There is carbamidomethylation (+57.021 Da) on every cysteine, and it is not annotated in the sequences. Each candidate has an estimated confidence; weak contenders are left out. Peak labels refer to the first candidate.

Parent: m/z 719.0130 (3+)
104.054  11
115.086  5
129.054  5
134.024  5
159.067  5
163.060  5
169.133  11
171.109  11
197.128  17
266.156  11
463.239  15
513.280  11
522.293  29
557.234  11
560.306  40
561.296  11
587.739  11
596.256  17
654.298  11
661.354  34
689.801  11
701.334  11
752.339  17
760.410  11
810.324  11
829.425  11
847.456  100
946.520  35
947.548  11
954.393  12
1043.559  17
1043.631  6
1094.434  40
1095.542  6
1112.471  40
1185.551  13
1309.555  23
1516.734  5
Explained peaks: y6 560.31, y7 +T 661.35, y8 +V 760.41, y9 +S 847.46, y10 +V 946.52, y11 +P 1043.56, y11++ 522.29, b8 752.34, b10 +SD 954.39, b12 +AS 1112.47, y11-H2O++ 513.28, b13-H2O++ 596.26, b15-NH3++ 689.80, PV-CO internal 169.13, PV internal 197.13
Candidates:
1. GGAVSDHQSDASPVSVTPGSATK 0.90
Molecular formula: C88H143N27O36
Mass error: -0.8 ppm
Intensity explained: 61%
From protein: Regulator of nonsense transcripts 1 homolog (LOC101496050, A0A1S2YY30)
Location: 63-85
Measured neutral mass: 2154.017 Da

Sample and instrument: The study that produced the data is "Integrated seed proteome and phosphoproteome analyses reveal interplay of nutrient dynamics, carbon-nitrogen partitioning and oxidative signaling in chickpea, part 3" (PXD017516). Organism: Cicer arietinum. The sample was digested using trypsin. MS used: TripleTOF 6600.